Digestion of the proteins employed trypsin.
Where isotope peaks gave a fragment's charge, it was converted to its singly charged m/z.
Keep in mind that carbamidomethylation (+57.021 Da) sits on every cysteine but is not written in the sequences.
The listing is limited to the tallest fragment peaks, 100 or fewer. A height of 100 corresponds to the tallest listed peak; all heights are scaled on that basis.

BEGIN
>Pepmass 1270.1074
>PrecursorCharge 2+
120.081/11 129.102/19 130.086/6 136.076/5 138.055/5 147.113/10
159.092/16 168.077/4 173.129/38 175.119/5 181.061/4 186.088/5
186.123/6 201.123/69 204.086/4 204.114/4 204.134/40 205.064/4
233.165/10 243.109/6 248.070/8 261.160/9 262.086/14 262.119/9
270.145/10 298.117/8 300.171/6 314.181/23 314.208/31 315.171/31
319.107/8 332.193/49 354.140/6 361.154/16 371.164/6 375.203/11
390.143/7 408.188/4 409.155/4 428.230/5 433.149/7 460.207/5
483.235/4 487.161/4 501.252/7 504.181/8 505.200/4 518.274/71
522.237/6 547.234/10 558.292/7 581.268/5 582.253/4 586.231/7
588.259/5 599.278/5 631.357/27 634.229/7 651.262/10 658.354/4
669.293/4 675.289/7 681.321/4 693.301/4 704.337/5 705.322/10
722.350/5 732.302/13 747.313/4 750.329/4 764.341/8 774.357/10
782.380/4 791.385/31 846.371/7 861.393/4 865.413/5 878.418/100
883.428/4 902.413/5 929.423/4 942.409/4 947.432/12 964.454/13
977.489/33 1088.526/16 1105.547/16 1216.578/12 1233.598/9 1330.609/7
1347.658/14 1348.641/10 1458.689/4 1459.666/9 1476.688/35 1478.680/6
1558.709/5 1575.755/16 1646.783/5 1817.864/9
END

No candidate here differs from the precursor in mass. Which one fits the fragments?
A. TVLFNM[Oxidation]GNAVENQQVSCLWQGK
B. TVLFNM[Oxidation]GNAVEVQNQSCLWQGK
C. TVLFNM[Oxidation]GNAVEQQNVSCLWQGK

TVLFNM[Oxidation]GNAVENQQVSCLWQGK, candidate A. Matches (b and y ions) = 19 for A, 16 for B and 17 for C.

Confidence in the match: 99%
Ions assigned: 120.081 (immonium F) | 129.102 (y1-H2O) | 130.086 (y1-NH3) | 147.113 (y1) | 159.092 (immonium W) | 173.129 (a2) | 186.088 (int. NA) | 186.123 (y2-H2O) | 201.123 (b2) | 204.134 (y2) | 205.064 (int. M[Oxidation]G) | 233.165 (int. LF-CO) | 243.109 (int. NQ) | 248.070 (int. SC) | 261.160 (int. LF) | 262.086 (int. NM[Oxidation]) | 262.119 (int. FN) | 300.171 (int. LW) | 314.181 (y3-H2O) | 314.208 (b3) | 315.171 (y3-NH3) | 319.107 (int. NM[Oxidation]G) | 332.193 (y3) | 361.154 (int. SCL) | 371.164 (int. NQQ) | 375.203 (int. LFN) | 390.143 (int. M[Oxidation]GNA) | 409.155 (int. FNM[Oxidation]) | 428.230 (int. LWQ) | 433.149 (int. NM[Oxidation]GN) | 518.274 (y4) | 522.237 (int. LFNM[Oxidation]) | 547.234 (int. SCLW) | 558.292 (b5-NH3) | 588.259 (int. CLWQ) | 631.357 (y5) | 658.354 (b6-CH4SO) | 704.337 (b6-H2O) | 705.322 (b6-NH3) | 722.350 (b6) | 774.357 (y6-NH3) | 791.385 (y6) | 861.393 (y7-NH3) | 878.418 (y7) | 947.432 (b9-NH3) | 964.454 (b9) | 977.489 (y8) | 1088.526 (y9-NH3) | 1105.547 (y9) | 1216.578 (y10-NH3) | 1233.598 (y10) | 1330.609 (y11-NH3) | 1347.658 (y11) | 1458.689 (y12-H2O) | 1459.666 (y12-NH3) | 1476.688 (y12) | 1575.755 (y13) | 1646.783 (y14) | 1817.864 (y16)